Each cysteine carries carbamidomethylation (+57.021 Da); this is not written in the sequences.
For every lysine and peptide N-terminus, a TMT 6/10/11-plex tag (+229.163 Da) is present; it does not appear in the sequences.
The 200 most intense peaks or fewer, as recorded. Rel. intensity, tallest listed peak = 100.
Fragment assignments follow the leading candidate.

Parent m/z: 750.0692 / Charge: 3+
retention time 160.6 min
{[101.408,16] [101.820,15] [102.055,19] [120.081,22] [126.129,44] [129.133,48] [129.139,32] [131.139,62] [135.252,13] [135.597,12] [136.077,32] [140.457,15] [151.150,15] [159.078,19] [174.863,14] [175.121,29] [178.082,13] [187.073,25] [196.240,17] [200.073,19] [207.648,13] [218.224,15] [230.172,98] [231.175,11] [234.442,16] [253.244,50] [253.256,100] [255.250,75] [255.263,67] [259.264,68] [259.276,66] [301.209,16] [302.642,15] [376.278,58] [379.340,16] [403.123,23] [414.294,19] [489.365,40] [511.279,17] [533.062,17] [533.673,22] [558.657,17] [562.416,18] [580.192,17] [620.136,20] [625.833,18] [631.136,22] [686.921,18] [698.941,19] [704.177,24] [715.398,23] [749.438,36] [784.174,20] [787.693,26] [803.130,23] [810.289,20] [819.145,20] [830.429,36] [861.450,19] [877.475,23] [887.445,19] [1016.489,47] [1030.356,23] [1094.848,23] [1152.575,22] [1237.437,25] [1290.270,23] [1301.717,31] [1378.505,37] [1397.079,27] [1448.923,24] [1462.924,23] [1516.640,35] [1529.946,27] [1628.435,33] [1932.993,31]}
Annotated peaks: 376.278 = y1 +K; 489.365 = y2 +L; 301.209 = b1 +A; 414.294 = b2 +I; 715.398 = b4 +WD; 830.429 = b5 +D; 887.445 = b6 +G; 1016.489 = b7 +E; 102.055 = Imm-E; 230.172 = whole tag; 126.129 = reporter ion; 129.133 = reporter ion; 129.139 = reporter ion; 131.139 = reporter ion; 231.175 = whole tag M+1
Candidates, best first:
  AIWDDGEESLGEEVLK: 80%
  something unlisted: 20%
Neutral mass: 2247.186 Da

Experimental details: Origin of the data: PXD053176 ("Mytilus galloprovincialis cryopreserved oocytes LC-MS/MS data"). Sample organism: Mytilus galloprovincialis. The sample: material: oocytes; multiplexed conditions: seawater control, DMSO 1.5 M, ethylene glycol 1.5 M, each cryoprotectant with flash freezing or monitored slow freezing; fraction: 3. For digestion, trypsin was used. MS instrument: LTQ Orbitrap Elite.